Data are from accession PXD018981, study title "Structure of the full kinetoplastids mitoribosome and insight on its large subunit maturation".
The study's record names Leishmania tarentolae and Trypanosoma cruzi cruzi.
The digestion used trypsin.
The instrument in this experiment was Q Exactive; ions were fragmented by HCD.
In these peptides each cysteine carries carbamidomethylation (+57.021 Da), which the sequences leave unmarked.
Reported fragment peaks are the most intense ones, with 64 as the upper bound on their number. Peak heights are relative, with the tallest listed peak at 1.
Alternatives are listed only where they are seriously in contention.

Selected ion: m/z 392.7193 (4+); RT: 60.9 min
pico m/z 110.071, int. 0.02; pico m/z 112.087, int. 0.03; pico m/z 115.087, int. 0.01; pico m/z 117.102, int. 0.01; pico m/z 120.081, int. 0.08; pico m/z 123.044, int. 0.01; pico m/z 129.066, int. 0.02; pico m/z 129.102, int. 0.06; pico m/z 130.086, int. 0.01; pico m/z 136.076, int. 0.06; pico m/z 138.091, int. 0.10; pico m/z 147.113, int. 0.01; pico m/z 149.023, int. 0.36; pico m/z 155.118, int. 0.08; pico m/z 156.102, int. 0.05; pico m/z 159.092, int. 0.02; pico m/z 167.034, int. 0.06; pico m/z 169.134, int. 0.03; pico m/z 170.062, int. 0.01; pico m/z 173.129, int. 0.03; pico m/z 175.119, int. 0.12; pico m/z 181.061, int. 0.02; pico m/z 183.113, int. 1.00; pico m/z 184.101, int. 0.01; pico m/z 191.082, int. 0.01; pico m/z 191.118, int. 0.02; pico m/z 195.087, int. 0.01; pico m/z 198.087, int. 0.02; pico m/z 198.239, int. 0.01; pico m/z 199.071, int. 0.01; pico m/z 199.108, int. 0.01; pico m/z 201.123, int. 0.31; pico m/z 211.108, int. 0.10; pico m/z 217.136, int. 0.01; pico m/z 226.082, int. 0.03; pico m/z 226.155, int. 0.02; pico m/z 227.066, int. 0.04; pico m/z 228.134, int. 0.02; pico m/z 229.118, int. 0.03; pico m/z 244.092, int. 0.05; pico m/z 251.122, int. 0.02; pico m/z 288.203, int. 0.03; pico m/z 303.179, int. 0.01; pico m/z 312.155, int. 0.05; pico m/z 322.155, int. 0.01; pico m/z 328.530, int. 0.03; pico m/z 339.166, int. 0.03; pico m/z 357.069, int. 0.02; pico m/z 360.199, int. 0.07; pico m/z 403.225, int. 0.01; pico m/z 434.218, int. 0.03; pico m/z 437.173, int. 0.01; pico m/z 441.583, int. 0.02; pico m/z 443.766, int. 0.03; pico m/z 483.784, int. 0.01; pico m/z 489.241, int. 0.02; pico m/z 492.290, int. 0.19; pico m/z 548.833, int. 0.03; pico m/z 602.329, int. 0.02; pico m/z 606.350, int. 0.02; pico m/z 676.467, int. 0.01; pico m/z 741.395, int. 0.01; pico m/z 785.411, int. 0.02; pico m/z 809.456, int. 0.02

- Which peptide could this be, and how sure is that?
  EVQDIPKRLEGQR
Confidence in the match: very high, 99%

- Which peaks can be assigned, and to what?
  a2	201.12
y8(2+)	492.29
y1	175.12
b2-H2O	211.11
y3	360.20
b2	229.12
b3-H2O	339.17
R-NH3 immonium	112.09
y7(2+)	443.77
y9(2+)	548.83
y8(3+)	328.53
y5	602.33
y4	489.24
y10(2+)	606.35
y8-NH3(2+)	483.78
y6-NH3	741.40
y2	303.18